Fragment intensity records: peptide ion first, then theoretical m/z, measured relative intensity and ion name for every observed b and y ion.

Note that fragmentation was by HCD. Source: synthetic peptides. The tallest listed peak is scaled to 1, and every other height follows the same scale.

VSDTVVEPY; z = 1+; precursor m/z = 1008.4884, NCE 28
182.081   0.38 "y1", 187.108   0.03 "b2", 279.134   0.87 "y2", 302.135   0.11 "b3", 403.182   0.81 "b4", 408.177   0.11 "y3", 502.251   1.00 "b5", 601.319   0.33 "b6"
730.362   0.31 "b7"

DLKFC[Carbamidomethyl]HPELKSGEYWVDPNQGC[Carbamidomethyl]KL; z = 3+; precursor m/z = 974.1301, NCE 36
229.118   0.13 "b2", 260.197   0.19 "y2", 357.213   0.07 "b3", 420.228   0.08 "y3", 477.249   0.20 "y4", 504.282   0.17 "b4", 570.779   0.04 "b9²⁺", 605.308   0.10 "y5"
664.312   0.05 "b5", 719.350   0.10 "y6", 771.375   0.05 "b13²⁺", 783.356   0.05 "y13²⁺", 801.371   0.35 "b6", 816.403   1.00 "y7", 931.430   0.20 "y8", 1027.467   0.09 "b8"
1030.499   0.13 "y9", 1140.551   0.05 "b9", 1216.578   0.09 "y10"

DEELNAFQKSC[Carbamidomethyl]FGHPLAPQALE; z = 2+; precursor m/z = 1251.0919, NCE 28
245.077   0.07 "b2", 374.119   0.12 "b3", 487.203   0.05 "b4", 557.293   1.00 "y5", 628.330   0.23 "y6", 672.284   0.16 "b6", 832.362   0.21 "b14²⁺", 838.467   0.66 "y8"
937.431   0.11 "b16²⁺", 950.972   0.07 "y17²⁺", 972.949   0.32 "b17²⁺", 975.526   0.05 "y9", 1007.994   0.08 "y18²⁺", 1032.547   0.09 "y10", 1064.536   0.12 "y19²⁺", 1085.505   0.15 "b19²⁺"
1121.023   0.31 "b20²⁺", 1129.057   0.16 "y20²⁺", 1177.565   0.46 "b21²⁺", 1193.578   0.15 "y21²⁺", 1426.678   0.07 "y13"

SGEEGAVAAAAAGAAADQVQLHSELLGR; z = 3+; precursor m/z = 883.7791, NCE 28
175.119   0.06 "y1", 232.140   0.17 "y2", 274.103   0.11 "b3", 345.224   0.08 "y3", 403.146   0.21 "b4", 406.225   0.05 "y7²⁺", 458.309   0.10 "y4", 460.167   0.04 "b5"
531.205   0.16 "b6", 587.351   0.05 "y5", 630.273   0.21 "b7", 640.359   0.10 "y11²⁺", 674.383   0.21 "y6", 697.873   0.07 "y12²⁺", 701.310   0.24 "b8", 733.392   0.18 "y13²⁺"
768.910   0.20 "y14²⁺", 772.347   0.19 "b9", 804.429   0.13 "y15²⁺", 811.442   0.35 "y7", 832.939   0.72 "y16²⁺", 843.384   0.16 "b10", 868.458   0.77 "y17²⁺", 903.977   0.93 "y18²⁺"
914.421   0.11 "b11", 924.526   0.19 "y8", 939.495   1.00 "y19²⁺", 975.014   0.92 "y20²⁺", 985.458   0.06 "b12", 1010.532   0.90 "y21²⁺", 1052.585   0.27 "y9", 1113.517   0.08 "b14"
1151.653   0.12 "y10", 1279.712   0.16 "y11", 1394.739   0.10 "y12", 1465.776   0.13 "y13", 1536.813   0.11 "y14", 1664.871   0.09 "y16"

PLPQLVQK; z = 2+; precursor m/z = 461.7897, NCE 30
147.113   0.08 "y1", 211.144   0.29 "b2", 244.166   0.04 "y4²⁺", 275.171   0.04 "y2", 356.721   0.44 "y6²⁺", 374.240   0.06 "y3", 413.263   0.04 "y7²⁺", 436.255   0.01 "b4"
487.324   0.09 "y4", 549.340   0.03 "b5", 615.382   0.05 "y5", 648.408   0.01 "b6", 712.435   1.00 "y6", 825.519   0.05 "y7"

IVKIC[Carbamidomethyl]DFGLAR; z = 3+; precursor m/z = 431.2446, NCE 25
175.119   0.04 "y1", 180.124   0.01 "y3²⁺", 208.634   0.01 "y4²⁺", 213.160   0.09 "b2", 246.156   0.10 "y2", 282.169   0.03 "y5²⁺", 341.255   0.04 "b3", 359.240   0.09 "y3"
365.202   0.06 "b6²⁺", 416.262   0.51 "y4", 419.697   0.01 "y7²⁺", 438.736   0.01 "b7²⁺", 454.339   0.02 "b4", 467.247   0.01 "b8²⁺", 476.239   0.02 "y8²⁺", 540.287   0.94 "y9²⁺"
563.330   0.17 "y5", 589.821   1.00 "y10²⁺", 614.369   0.01 "b5", 678.357   0.08 "y6", 729.396   0.13 "b6", 838.388   0.16 "y7", 933.486   0.03 "b8", 951.472   0.22 "y8"

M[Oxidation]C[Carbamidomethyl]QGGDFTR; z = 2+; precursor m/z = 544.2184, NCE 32
175.119   0.13 "y1", 276.167   0.08 "y2", 308.073   0.33 "b2", 423.235   0.26 "y3", 436.132   0.12 "b3", 470.701   0.06 "y8²⁺", 493.153   0.01 "b4", 538.262   0.07 "y4"
595.283   0.17 "y5", 652.305   1.00 "y6", 665.202   0.02 "b6", 780.363   0.61 "y7", 812.270   0.01 "b7", 940.394   0.23 "y8"

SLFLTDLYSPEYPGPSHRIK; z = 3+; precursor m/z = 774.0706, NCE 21
147.113   0.05 "y1", 201.123   0.45 "b2", 348.192   0.42 "b3", 446.262   0.05 "y8²⁺", 461.276   0.17 "b4", 527.793   0.06 "y9²⁺", 562.324   0.10 "b5", 640.841   0.14 "y11²⁺"
677.350   0.10 "b6", 684.357   0.50 "y12²⁺", 765.889   0.72 "y13²⁺", 790.435   0.06 "b7", 822.431   0.29 "y14²⁺", 879.944   0.54 "y15²⁺", 930.468   1.00 "y16²⁺", 953.498   0.13 "b8"
987.010   0.48 "y17²⁺", 1060.544   0.69 "y18²⁺"